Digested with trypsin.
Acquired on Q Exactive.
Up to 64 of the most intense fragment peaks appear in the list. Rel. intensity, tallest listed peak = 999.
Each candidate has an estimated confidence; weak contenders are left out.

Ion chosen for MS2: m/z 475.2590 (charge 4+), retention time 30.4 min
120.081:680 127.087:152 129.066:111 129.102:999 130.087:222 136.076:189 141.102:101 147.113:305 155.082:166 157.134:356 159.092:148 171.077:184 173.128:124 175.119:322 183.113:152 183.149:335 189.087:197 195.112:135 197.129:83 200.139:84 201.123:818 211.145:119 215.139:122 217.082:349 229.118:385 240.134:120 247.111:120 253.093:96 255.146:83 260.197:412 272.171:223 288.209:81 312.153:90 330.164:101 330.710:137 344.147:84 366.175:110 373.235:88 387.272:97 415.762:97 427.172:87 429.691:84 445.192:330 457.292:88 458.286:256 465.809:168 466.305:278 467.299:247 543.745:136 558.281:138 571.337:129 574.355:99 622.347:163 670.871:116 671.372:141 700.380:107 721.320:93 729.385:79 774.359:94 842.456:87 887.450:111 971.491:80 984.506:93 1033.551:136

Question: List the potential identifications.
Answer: TDIDLPPLSEKDKADLK (high, 99%)

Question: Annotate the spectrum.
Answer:
147.113 y(1)
260.197 y(2)
574.355 y(5)
1033.551 y(9)
622.347 y(11)++
670.871 y(12)++
217.082 b(2)
330.164 b(3)
445.192 b(4)
558.281 b(5)
129.102 y(1)-H2O
130.087 y(1)-NH3
671.372 y(6)-H2O
312.153 b(3)-H2O
189.087 a(2)
344.147 internal-DID

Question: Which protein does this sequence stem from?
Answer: Pyruvate kinase (CC77DRAFT_60210, A0A177E495, Alternaria alternata), residues 205 to 221 (shared; other genes: 1).

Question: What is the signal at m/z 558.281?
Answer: The peak at m/z 558.281 belongs to b(5), i.e. the first 5 residues (TDIDL), charge 1+.

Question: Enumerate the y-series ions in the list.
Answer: y1, y2, y5, y9, y11 and y12.

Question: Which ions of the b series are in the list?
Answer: b2, b3, b4 and b5.